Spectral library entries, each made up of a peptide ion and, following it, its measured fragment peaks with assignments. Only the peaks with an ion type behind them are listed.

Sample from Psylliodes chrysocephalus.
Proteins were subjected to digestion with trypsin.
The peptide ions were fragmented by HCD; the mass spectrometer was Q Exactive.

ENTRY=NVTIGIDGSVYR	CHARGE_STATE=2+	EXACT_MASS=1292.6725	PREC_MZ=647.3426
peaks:
m/z:136.076; ab:22; label:immonium Y
m/z:173.128; ab:2; label:int. VT-28
m/z:175.119; ab:9; label:y1
m/z:186.124; ab:100; label:a2
m/z:187.143; ab:24; label:int. TI-28
m/z:197.091; ab:3; label:b2-17
m/z:197.128; ab:5; label:int. TI-18
m/z:201.122; ab:3; label:int. VT
m/z:214.119; ab:58; label:b2
m/z:215.140; ab:12; label:int. TI
m/z:272.161; ab:5; label:int. TIG
m/z:297.155; ab:50; label:b3-18
m/z:315.166; ab:23; label:b3
m/z:338.179; ab:3; label:y2
m/z:371.227; ab:3; label:int. VTIG
m/z:410.241; ab:12; label:b4-18
m/z:457.274; ab:3; label:a5
m/z:485.268; ab:3; label:b5
m/z:581.304; ab:33; label:y5
m/z:638.337; ab:3; label:p-18^2+
m/z:696.331; ab:27; label:y6
m/z:809.415; ab:11; label:y7
m/z:866.438; ab:95; label:y8
m/z:979.520; ab:35; label:y9
m/z:1080.567; ab:62; label:y10
Match confidence: near certain

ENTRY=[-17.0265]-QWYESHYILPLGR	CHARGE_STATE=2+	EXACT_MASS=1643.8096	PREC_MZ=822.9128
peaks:
m/z:136.076; ab:41; label:immonium Y
m/z:158.091; ab:2; label:y1-17
m/z:159.092; ab:27; label:immonium W
m/z:175.119; ab:13; label:y1
m/z:183.149; ab:3; label:int. LP-28
m/z:197.103; ab:4; label:int. SH-28
m/z:211.143; ab:3; label:int. LP
m/z:215.115; ab:2; label:y2-17
m/z:225.098; ab:10; label:int. SH
m/z:232.140; ab:9; label:y2
m/z:270.122; ab:4; label:a2
m/z:273.133; ab:4; label:int. HY-28
m/z:293.112; ab:13; label:int. YE
m/z:298.116; ab:5; label:b2
m/z:301.129; ab:7; label:int. HY
m/z:345.225; ab:6; label:y3
m/z:424.267; ab:2; label:y4-18
m/z:425.251; ab:7; label:y4-17
m/z:433.185; ab:6; label:a3
m/z:442.277; ab:100; label:y4
m/z:461.177; ab:15; label:b3
m/z:484.788; ab:27; label:y8^2+
m/z:528.305; ab:19; label:y9^2+
m/z:555.362; ab:55; label:y5
m/z:583.815; ab:4; label:y10-18^2+
m/z:590.223; ab:6; label:b4
m/z:592.826; ab:6; label:y10^2+
m/z:668.445; ab:48; label:y6
m/z:674.355; ab:11; label:y11^2+
m/z:677.251; ab:5; label:b5
m/z:767.388; ab:2; label:y12^2+
m/z:796.303; ab:16; label:b6-18
m/z:813.897; ab:11; label:p-18^2+
m/z:831.509; ab:67; label:y7
m/z:949.385; ab:11; label:a7
m/z:968.569; ab:22; label:y8
m/z:977.381; ab:31; label:b7
m/z:1055.596; ab:24; label:y9
m/z:1090.465; ab:27; label:b8
m/z:1184.649; ab:9; label:y10
m/z:1203.544; ab:21; label:b9
Match confidence: near certain

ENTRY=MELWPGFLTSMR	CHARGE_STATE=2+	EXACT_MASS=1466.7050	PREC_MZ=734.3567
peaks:
m/z:104.053; ab:3; label:immonium M
m/z:120.081; ab:3; label:immonium F
m/z:155.081; ab:1; label:int. PG
m/z:159.092; ab:14; label:immonium W
m/z:175.119; ab:5; label:y1
m/z:197.128; ab:2; label:int. LT-18
m/z:215.139; ab:2; label:int. LT
m/z:233.095; ab:10; label:a2
m/z:243.134; ab:1; label:int. EL
m/z:261.090; ab:59; label:b2
m/z:272.176; ab:7; label:int. LW-28
m/z:300.171; ab:5; label:int. LW
m/z:302.149; ab:2; label:int. PGF
m/z:356.164; ab:1; label:b3-18
m/z:374.174; ab:38; label:b3
m/z:393.192; ab:1; label:y3
m/z:415.234; ab:1; label:int. PGFL
m/z:429.213; ab:2; label:int. ELW
m/z:454.736; ab:12; label:y8^2+
m/z:494.239; ab:3; label:y4
m/z:547.776; ab:3; label:y9^2+
m/z:560.254; ab:7; label:b4
m/z:607.325; ab:3; label:y5
m/z:754.392; ab:2; label:y6
m/z:811.412; ab:7; label:y7
m/z:890.457; ab:1; label:y8-18
m/z:891.441; ab:3; label:y8-17
m/z:908.466; ab:100; label:y8
m/z:1094.543; ab:10; label:y9
m/z:1207.627; ab:5; label:y10
Match confidence: near certain

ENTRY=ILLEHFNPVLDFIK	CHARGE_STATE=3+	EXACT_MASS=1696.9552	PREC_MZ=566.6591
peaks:
m/z:120.081; ab:43; label:immonium F
m/z:129.102; ab:20; label:y1-18
m/z:130.086; ab:16; label:y1-17
m/z:147.113; ab:27; label:y1
m/z:169.134; ab:8; label:int. PV-28
m/z:185.165; ab:43; label:int. VL-28
m/z:197.129; ab:6; label:int. PV
m/z:199.180; ab:100; label:a2
m/z:201.123; ab:7; label:int. LD-28
m/z:212.104; ab:3; label:int. NP
m/z:213.159; ab:12; label:int. VL
m/z:215.139; ab:6; label:int. LE-28
m/z:227.175; ab:43; label:b2
m/z:229.119; ab:6; label:int. LD
m/z:243.134; ab:5; label:int. LE
m/z:249.097; ab:7; label:int. EH-18
m/z:260.196; ab:13; label:y2
m/z:267.108; ab:13; label:int. EH
m/z:285.135; ab:7; label:int. HF
m/z:328.187; ab:6; label:int. VLD
m/z:362.180; ab:3; label:int. LEH-18
m/z:376.186; ab:11; label:int. LDF
m/z:380.193; ab:28; label:int. LEH
m/z:399.176; ab:6; label:int. HFN
m/z:407.265; ab:23; label:y3
m/z:416.254; ab:9; label:y7^2+
m/z:425.239; ab:6; label:b7-18^2+
m/z:434.240; ab:10; label:b7^2+
m/z:493.277; ab:3; label:int. LLEH
m/z:522.296; ab:17; label:y4
m/z:527.261; ab:9; label:int. LEHF
m/z:572.307; ab:7; label:int. PVLDF
m/z:615.338; ab:44; label:y10^2+
m/z:635.376; ab:36; label:y5
m/z:670.855; ab:3; label:y11-18^2+
m/z:671.348; ab:3; label:y11-17^2+
m/z:679.853; ab:10; label:y11^2+
m/z:727.890; ab:5; label:y12-17^2+
m/z:734.447; ab:5; label:y6
m/z:736.404; ab:48; label:y12^2+
m/z:784.430; ab:6; label:y13-17^2+
m/z:792.944; ab:36; label:y13^2+
m/z:831.497; ab:39; label:y7
m/z:867.474; ab:24; label:b7
m/z:945.543; ab:23; label:y8
m/z:1092.611; ab:25; label:y9
Match confidence: near certain

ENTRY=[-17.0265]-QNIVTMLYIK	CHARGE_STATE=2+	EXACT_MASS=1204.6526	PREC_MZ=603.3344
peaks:
m/z:84.045; ab:6; label:a1
m/z:84.081; ab:7; label:immonium K-17
m/z:86.097; ab:100; label:immonium L/I
m/z:101.071; ab:8; label:immonium Q
m/z:104.053; ab:2; label:immonium M
m/z:129.102; ab:9; label:y1-18
m/z:130.086; ab:10; label:y1-17
m/z:136.076; ab:9; label:immonium Y
m/z:147.113; ab:27; label:y1
m/z:173.130; ab:3; label:int. VT-28
m/z:185.165; ab:46; label:int. IV-28
m/z:201.123; ab:10; label:int. VT
m/z:205.101; ab:2; label:int. TM-28
m/z:213.160; ab:14; label:int. IV
m/z:217.137; ab:5; label:int. ML-28
m/z:226.082; ab:12; label:b2
m/z:228.134; ab:2; label:int. NI
m/z:233.095; ab:6; label:int. TM
m/z:242.186; ab:2; label:y2-18
m/z:245.132; ab:6; label:int. ML
m/z:249.159; ab:7; label:int. LY-28
m/z:260.197; ab:21; label:y2
m/z:277.156; ab:6; label:int. LY
m/z:311.171; ab:61; label:a3
m/z:339.165; ab:57; label:b3
m/z:346.178; ab:16; label:int. TML
m/z:408.195; ab:7; label:int. MLY
m/z:410.239; ab:11; label:a4
m/z:423.260; ab:21; label:y3
m/z:438.236; ab:7; label:b4
m/z:445.247; ab:2; label:int. IVTM
m/z:509.242; ab:13; label:int. TMLY
m/z:521.271; ab:15; label:b5-18
m/z:536.344; ab:13; label:y4
m/z:539.281; ab:7; label:b5
m/z:652.314; ab:8; label:b6-18
m/z:667.382; ab:20; label:y5
m/z:768.434; ab:70; label:y6
m/z:867.501; ab:24; label:y7
Match confidence: near certain